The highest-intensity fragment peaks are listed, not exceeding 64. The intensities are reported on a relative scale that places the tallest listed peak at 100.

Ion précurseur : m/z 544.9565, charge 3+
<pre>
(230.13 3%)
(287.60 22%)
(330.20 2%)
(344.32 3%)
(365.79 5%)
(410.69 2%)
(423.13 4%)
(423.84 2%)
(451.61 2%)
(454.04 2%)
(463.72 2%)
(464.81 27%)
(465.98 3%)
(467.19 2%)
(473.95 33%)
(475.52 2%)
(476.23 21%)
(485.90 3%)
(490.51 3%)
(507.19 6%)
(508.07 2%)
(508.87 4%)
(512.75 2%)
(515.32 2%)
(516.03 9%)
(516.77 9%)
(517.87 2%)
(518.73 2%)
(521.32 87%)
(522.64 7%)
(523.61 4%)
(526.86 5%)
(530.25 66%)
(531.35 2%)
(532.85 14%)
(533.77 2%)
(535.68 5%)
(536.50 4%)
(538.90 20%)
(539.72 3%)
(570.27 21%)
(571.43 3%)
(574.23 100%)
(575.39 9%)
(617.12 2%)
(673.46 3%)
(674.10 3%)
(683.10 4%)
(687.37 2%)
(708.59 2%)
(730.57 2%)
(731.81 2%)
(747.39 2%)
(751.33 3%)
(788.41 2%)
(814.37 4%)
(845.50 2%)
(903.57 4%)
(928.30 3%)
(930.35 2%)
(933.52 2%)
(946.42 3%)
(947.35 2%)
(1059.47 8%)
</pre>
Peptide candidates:
1. (+229.16)-HSYIDTIPQSSR (0.99)
Error: +0.4 ppm
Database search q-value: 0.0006
Measured neutral mass: 1631.848 Da
Residues whose order the peaks leave open: H1-Y3, P8-R12
Matched peaks: 287.60: y5 2+, 344.32: y6 2+, 464.81: b6-H2O 2+, 473.95: b6 2+, 508.87: y9 2+, 521.32: b7-H2O 2+, 530.25: b7 2+, 538.90: prec-H2O 3+, 570.27: b8-H2O 2+ or b8-NH3 2+, 574.23: y5, 575.39: y5 isotope, 687.37: y6, 788.41: y7, 845.50: b5, 903.57: y8, 946.42: b6, 947.35: b6 isotope, 1059.47: b7

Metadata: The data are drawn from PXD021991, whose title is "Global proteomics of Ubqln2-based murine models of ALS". Species in the dataset: Homo sapiens and Mus musculus. Conditions of this sample: material: hippocampus; tmt channels: Ubqln2 knockout and wild type littermates mixed; method: TMT10-plex SPS-MS3, Orbitrap Fusion; fraction: 2. Protease for the digest: trypsin. Fragmentation used: CID. Low-resolution MS/MS; allow 0.5 m/z on fragment masses.